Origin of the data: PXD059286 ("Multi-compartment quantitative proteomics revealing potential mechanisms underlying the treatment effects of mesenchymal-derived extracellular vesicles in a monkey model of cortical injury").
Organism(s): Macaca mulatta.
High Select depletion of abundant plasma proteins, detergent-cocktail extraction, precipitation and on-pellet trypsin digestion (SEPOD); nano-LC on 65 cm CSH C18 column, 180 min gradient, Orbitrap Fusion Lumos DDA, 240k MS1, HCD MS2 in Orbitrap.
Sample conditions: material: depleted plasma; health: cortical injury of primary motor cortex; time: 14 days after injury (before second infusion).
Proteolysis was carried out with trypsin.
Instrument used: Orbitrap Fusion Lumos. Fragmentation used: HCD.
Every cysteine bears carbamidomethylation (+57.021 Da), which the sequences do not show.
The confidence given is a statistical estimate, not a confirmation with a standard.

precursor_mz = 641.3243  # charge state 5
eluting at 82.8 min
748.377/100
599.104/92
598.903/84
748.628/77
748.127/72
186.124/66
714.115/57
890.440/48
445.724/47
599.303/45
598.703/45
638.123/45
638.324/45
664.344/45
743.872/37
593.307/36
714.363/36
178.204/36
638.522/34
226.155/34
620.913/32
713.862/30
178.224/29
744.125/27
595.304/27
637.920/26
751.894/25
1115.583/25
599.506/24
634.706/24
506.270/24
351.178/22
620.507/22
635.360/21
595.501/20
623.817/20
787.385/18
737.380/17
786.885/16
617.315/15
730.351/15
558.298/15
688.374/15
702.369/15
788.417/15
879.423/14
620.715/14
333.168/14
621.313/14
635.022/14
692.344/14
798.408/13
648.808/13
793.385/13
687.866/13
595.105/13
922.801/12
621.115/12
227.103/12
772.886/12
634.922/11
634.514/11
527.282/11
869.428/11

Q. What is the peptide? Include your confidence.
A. NVHSGSTFFRYYLQGAKMPKPEASFSPR (almost certain)

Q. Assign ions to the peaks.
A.
186.124: a2
333.168: b3-H2O
351.178: b3
445.724: y8(2+)
506.270: y4
558.298: y10(2+)
593.307: y5
598.703: y26(5+)
598.903: y26(5+) isotope
599.104: y26(5+) 2nd isotope
599.303: y26(5+) 3rd isotope
623.817: y11(2+)
637.920: parent-NH3(5+)
638.123: parent-NH3(5+) isotope
638.324: parent-NH3(5+) 2nd isotope
638.522: parent-NH3(5+) 3rd isotope
648.808: b11(2+)
664.344: y6
687.866: y12(2+)
730.351: b12(2+)
751.894: y14(2+)
786.885: b13(2+)
787.385: b13(2+) isotope
793.385: y7
879.423: b15(2+)
890.440: y8
1115.583: y10